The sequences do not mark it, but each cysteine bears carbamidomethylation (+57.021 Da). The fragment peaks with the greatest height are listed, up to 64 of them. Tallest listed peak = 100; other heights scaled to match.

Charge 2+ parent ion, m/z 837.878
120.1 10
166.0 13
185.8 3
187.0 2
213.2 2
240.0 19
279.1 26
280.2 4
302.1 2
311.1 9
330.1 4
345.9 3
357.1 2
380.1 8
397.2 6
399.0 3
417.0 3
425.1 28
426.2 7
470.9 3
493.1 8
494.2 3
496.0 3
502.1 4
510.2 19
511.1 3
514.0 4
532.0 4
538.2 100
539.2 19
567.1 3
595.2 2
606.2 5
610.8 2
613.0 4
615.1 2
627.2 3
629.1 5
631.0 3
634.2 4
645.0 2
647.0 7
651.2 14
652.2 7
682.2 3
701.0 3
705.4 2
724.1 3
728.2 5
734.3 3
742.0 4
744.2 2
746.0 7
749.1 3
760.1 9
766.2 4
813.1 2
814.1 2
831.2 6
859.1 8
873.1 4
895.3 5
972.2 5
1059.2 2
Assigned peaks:
m/z 166.0: y1 +F
m/z 279.1: y2 +L
m/z 493.1: y4 +DV
m/z 240.0: b2 +[Gln->pyro-Glu]-QQ
m/z 311.1: b3 +A
m/z 425.1: b4 +N
m/z 538.2: b5 +I
m/z 651.2: b6 +L
m/z 766.2: b7 +D
m/z 895.3: b8 +E
m/z 634.2: b6-17
m/z 510.2: a5
m/z 120.1: immonium F
m/z 426.2: b4 iso1
m/z 494.2: y4 iso1
m/z 539.2: b5 iso1
m/z 652.2: b6 iso1
Peptide matches: {"[Gln->pyro-Glu]-QQANILDEGDDDVLF": "99%"}
Elemental formula: C72H107N17O29
Theoretical neutral mass: 1673.7421 Da
Explained intensity: 63%
Cleavages seen: 10 of 14
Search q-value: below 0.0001
Protein match: V-type proton ATPase subunit D 1 (Vha36-1, Q9V7D2)
Location: 232-246
Residues whose order the peaks leave open: Q1-Q2, G9-D11, D12-V13

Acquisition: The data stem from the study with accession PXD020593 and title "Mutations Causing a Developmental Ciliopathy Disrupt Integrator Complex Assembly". Organisms in this study: Drosophila melanogaster and Homo sapiens. Conditions of this sample: strain: S2. Proteins were digested with trypsin. The experiment used Orbitrap Fusion as its mass spectrometer. Fragment masses are of low resolution, good to about 0.5 m/z.